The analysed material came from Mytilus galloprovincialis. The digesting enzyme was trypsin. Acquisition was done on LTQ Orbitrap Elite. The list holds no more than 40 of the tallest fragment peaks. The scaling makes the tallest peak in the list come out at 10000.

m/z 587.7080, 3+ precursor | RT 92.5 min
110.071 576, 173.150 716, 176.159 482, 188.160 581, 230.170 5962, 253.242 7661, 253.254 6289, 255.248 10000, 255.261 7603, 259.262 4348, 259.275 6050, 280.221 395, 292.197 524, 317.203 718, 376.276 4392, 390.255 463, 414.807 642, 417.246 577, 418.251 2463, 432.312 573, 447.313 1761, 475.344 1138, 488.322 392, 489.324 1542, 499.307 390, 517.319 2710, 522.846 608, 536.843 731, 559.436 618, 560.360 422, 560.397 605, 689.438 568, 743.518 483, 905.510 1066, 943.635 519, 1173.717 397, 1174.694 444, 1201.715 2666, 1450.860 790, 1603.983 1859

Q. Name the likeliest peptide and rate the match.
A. {"[+229.1629]-K[+229.1629]VGISEEIAK[+229.1629]": 0.98}

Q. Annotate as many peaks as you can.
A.
tag ion	230.170
y1	376.276
y2	447.313
b6++	536.843
a1	559.436
y3	560.397
y4	689.438
b3	743.518
y6	905.510
b5	943.635
a7	1173.717
y9	1174.694
b7	1201.715

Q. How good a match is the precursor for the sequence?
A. Computed m/z 587.7078, giving +0.3 ppm error.

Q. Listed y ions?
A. y1, y2, y3, y4, y6 and y9.

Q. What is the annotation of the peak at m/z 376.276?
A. m/z: 376.276 | Ion: y1 | Description: the last residue (K), charge 1+

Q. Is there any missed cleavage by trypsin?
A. 1 left uncut: after K1.